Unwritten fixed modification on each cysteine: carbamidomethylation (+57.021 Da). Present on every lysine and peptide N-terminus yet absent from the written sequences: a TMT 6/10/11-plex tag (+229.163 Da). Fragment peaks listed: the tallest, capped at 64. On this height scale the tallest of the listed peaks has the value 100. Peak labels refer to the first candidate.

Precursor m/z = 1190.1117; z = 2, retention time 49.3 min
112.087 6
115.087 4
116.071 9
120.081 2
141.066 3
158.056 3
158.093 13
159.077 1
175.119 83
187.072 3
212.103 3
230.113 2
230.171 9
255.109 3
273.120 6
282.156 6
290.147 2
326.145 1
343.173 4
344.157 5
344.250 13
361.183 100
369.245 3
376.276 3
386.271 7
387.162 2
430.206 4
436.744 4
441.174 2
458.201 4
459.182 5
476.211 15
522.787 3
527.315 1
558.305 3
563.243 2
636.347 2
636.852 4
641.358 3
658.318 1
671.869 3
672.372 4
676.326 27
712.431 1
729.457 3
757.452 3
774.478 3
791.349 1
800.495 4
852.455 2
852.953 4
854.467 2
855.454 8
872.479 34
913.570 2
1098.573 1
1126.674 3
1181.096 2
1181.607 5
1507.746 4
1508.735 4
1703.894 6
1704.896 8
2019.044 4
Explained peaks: [(112.09, "imm(R-NH3)"), (120.08, "imm(F)"), (141.07, "int(GT-H2O)"), (158.09, "y1-NH3+"), (159.08, "int(GT)"), (175.12, "y1+"), (187.07, "int(N[Deamidated]A)"), (230.17, "whole tag"), (273.12, "y2-NH3+"), (290.15, "y2+"), (343.17, "y3-H2O+"), (344.16, "y3-NH3+"), (361.18, "y3+"), (386.27, "b1+"), (458.20, "y4-H2O+"), (459.18, "y4-NH3+"), (476.21, "y4+"), (527.32, "b3-NH3+"), (563.24, "y5+"), (636.35, "b12++"), (641.36, "b5-NH3+"), (658.32, "y6-H2O+"), (671.87, "b13++"), (672.37, "b13++ M+1"), (676.33, "y6+"), (729.46, "a6+"), (757.45, "b6+"), (791.35, "y7+"), (852.46, "b16++"), (854.47, "b7-H2O+"), (855.45, "b7-NH3+"), (872.48, "b7+"), (1098.57, "b10-NH3+"), (1181.10, "parent-H2O++"), (1181.61, "parent-NH3++"), (1507.75, "y15+"), (1703.89, "b16+"), (1704.90, "b16+ M+1"), (2019.04, "b19+")]
Candidates, best first:
1. RGTGGVDTAAVGAVFDISN[Deamidated]ADR [0.99]
PTMs: deamidation on N19; Chemical formula: C97[13C]4H164N29[15N]O36; Calculated mass: 2378.2029 Da; Intensity explained: 81%; Cleavages seen: 12 of 21; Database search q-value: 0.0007; Source protein: Creatine kinase M-type (Ckm, P07310); Organism: Mus musculus; Precursor neutral mass: 2378.209 Da; Residues the ladder does not order: G2-V6, T8-G12, V14-F15

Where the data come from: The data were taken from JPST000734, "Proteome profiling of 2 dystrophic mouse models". Biological source: Mus musculus. Protease for the digest: trypsin. Instrument: Q Exactive (fragmentation by HCD).